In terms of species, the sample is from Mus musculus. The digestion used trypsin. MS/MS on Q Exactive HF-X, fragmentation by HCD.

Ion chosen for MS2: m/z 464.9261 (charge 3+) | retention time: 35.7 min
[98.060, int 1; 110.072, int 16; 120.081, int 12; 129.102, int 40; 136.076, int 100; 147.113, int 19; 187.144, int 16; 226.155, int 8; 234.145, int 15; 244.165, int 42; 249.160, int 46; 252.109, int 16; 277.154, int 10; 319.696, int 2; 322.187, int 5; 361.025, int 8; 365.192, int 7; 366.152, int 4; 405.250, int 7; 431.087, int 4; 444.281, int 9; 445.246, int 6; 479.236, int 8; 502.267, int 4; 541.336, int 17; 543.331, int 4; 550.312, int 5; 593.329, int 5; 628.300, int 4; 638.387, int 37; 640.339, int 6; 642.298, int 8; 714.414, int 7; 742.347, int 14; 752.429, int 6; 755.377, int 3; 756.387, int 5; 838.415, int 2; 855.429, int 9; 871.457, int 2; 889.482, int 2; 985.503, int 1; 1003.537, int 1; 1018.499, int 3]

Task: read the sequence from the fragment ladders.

A precursor at m/z 464.9261 with charge 3+ means a neutral mass of 1391.756 Da.

y series | from C-terminus | start H2O + H+ (19.018):
y1 147.113: +128.095 = K
y2 234.145: +87.032 = S
y4 444.281: +210.136 = possibly L/I + P
y5 541.336: +97.055 = P
y6 638.387: +97.051 = P
y7 752.429: +114.042 = N
y8 889.482: +137.053 = H
y9 1003.537: +114.055 = N
What remains between the final y ion and the whole peptide (MH+)? 389.23 = a gap of unknown composition

b series, reading in from the N-terminus, initial value a proton (1.007):
b2 277.154: +276.147 = possibly L/I + Y
b? 755.377: +478.223 = a gap of unknown composition

Across the two ladders, b 277.154 to the complement of y 1003.537: 113.08 = L/I

Result: [gap 276.147]LNHNPP[gap 210.136]SK, incomplete where a mass is shown. I and L are not distinguished.

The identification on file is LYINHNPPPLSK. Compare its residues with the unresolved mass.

Gap 276.147 -> LY (276.147)
Gap 210.136 -> PL (210.137)
Calculated mass 1391.756 Da; observed 1391.756 Da.

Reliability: almost certain, 99%
Ion assignments:
147.113	y1 +K
234.145	y2 +S
444.281	y4 +PL
541.336	y5 +P
638.387	y6 +P
319.696	y6++
752.429	y7 +N
889.482	y8 +H
445.246	y8++
1003.537	y9 +N
502.267	y9++
640.339	y11++ +YI
277.154	b2 +LY
755.377	b6
129.102	y1-H2O
985.503	y9-H2O
249.160	a2
252.109	internal NH
365.192	internal INH
366.152	internal NHN
405.250	internal PPPL
479.236	internal INHN
110.072	imm(H)
136.076	imm(Y)